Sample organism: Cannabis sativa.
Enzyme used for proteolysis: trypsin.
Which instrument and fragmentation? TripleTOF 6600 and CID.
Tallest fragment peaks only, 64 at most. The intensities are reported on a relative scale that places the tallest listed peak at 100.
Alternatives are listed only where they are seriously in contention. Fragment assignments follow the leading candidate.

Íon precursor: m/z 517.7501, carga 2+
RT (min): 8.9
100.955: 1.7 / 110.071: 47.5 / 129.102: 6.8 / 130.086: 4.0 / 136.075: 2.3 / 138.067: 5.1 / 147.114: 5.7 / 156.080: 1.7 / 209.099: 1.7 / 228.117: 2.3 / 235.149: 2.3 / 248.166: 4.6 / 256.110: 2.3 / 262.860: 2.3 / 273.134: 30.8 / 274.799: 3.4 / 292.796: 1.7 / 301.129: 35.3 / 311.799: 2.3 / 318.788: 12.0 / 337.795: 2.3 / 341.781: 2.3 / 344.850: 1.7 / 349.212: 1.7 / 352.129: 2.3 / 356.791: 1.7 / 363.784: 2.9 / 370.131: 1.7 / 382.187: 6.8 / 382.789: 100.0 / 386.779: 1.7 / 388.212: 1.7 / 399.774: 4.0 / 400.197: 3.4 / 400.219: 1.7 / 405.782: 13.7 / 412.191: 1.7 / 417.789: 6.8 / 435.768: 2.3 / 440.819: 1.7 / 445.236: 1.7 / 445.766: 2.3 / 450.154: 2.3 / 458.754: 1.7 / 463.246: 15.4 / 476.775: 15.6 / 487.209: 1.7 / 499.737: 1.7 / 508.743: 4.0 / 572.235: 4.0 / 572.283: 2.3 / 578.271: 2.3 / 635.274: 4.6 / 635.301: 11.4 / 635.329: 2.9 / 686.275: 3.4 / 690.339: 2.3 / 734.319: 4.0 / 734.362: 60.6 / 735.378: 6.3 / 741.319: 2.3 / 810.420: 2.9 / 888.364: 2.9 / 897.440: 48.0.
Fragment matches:
110.071  immonium H
129.102  y1-H2O
130.086  y1-NH3
136.075  immonium Y
147.114  y1
273.134  a2
301.129  b2
349.212  y3
382.187  b3-H2O
388.212  y4-H2O
400.197  b3
445.236  y5-H2O
463.246  y5
508.743  p-H2O^2
572.235  b5
578.271  y6
635.301  y7
734.362  y8
897.440  y9
Candidates, best first: {"HYVGDGGTTK": 0.99}
Molecular formula: C44H67N13O16
Monoisotopic mass: 1033.4829 Da
Explained intensity: 54%
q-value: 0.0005
Order not shown by the fragments: none